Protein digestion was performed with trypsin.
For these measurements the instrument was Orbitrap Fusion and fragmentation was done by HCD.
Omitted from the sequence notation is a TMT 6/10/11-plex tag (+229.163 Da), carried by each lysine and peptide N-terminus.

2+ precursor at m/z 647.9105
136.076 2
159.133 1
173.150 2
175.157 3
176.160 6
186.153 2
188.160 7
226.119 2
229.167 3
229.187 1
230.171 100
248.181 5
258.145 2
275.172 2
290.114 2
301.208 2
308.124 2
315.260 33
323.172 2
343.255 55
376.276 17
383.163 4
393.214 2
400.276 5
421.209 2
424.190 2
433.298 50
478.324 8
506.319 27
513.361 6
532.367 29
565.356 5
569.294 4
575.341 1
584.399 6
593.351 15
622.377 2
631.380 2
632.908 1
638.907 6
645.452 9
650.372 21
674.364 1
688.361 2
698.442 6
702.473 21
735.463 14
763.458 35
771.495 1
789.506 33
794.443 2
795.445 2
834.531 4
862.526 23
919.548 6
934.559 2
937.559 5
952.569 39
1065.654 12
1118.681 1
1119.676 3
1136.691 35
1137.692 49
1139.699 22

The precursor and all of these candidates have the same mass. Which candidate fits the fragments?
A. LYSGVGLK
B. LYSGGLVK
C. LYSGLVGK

Option C. Matching b and y ions: 10 for A, 10 for B and 14 for C.

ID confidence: 99%
What each peak is:
376.28,y1
433.30,y2
532.37,y3
645.45,y4
702.47,y5
789.51,y6
952.57,y7
343.26,b1
506.32,b2
593.35,b3
650.37,b4
763.46,b5
862.53,b6
919.55,b7
771.50,y6-H2O
934.56,y7-H2O
575.34,b3-H2O
315.26,a1
478.32,a2
565.36,a3
622.38,a4
735.46,a5
834.53,a6
638.91,prec-H2O++
258.15,internal SGL
290.11,internal YSG-H2O
308.12,internal YSG
421.21,internal YSGL
136.08,imm Y
230.17,tag ion